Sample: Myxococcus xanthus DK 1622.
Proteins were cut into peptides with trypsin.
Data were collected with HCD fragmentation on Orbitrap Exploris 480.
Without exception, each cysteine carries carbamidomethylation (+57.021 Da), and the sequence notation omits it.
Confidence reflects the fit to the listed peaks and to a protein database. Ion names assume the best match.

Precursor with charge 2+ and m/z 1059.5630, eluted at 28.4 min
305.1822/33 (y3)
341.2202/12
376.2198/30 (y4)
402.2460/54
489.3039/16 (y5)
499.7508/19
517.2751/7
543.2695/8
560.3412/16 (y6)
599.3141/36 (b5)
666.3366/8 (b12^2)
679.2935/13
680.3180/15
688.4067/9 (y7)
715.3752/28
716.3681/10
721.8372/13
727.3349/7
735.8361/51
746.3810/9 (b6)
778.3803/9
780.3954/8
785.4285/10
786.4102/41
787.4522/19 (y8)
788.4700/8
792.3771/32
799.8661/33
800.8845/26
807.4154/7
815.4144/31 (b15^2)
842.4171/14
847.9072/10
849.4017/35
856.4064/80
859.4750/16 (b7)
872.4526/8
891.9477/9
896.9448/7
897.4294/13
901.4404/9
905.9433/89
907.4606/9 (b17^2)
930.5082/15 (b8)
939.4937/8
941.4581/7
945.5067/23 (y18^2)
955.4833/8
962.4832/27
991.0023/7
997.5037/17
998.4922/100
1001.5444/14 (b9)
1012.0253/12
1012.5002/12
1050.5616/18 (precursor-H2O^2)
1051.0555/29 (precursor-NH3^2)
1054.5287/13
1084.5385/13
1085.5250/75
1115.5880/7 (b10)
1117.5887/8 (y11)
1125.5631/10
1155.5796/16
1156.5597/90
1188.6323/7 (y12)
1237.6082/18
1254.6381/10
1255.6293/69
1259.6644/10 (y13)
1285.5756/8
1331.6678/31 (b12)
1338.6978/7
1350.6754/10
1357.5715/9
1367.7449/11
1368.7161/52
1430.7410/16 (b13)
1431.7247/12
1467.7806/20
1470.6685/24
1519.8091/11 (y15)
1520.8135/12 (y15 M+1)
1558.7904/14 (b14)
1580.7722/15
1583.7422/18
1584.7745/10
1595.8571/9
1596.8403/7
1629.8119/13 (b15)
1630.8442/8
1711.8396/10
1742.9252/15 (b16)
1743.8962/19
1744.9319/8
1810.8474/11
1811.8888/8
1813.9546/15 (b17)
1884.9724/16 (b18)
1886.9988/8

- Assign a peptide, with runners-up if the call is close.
  LDRVDFIAANTDVQALAASK, 0.99

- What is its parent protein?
  Cell division protein FtsZ (ftsZ, Q1D0T7), residues 34 to 53.

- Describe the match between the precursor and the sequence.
  The theoretical m/z is 1059.5631, which gives an error of -0.1 ppm.

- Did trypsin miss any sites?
  Missed cleavage count: 1; located after R3.